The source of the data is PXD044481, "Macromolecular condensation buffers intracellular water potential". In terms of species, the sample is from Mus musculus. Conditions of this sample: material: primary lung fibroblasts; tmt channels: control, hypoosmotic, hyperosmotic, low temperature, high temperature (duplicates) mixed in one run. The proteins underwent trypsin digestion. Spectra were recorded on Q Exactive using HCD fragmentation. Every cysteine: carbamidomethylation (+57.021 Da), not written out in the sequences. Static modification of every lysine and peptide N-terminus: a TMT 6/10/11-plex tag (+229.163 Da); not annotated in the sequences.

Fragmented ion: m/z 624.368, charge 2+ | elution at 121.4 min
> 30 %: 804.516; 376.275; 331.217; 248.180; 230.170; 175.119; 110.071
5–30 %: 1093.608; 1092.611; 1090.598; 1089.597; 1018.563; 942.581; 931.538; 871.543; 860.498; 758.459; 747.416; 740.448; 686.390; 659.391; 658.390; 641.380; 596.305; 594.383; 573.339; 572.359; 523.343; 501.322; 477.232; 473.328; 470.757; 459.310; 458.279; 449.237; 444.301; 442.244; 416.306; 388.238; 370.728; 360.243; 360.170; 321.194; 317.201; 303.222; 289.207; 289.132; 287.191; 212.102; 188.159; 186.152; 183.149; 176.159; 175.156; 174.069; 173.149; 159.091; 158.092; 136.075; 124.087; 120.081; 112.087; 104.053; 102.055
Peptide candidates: {"SALASVLAMR": "high, 99%"}
Elemental formula: C51[13C]4H99N14[15N]O15S; Explained intensity: 40%; Bond coverage: 9 of 9; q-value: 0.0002; Source protein: Protein PML (Pml, Q60953); Residues the ladder does not order: none
Annotation:
mz,ion
230.17,tag ion
175.12,y1
659.39,b5
758.46,b6
317.20,b1
572.36,b4
388.24,b2
871.54,b7
740.45,b6-H2O
501.32,b3
641.38,b5-H2O
104.05,immonium M
158.09,y1-NH3
289.21,a1
289.13,y2-NH3
931.54,y9
942.58,b8
747.42,y7
860.50,y8
360.17,y3-NH3
112.09,immonium R-NH3
473.33,a3
360.24,a2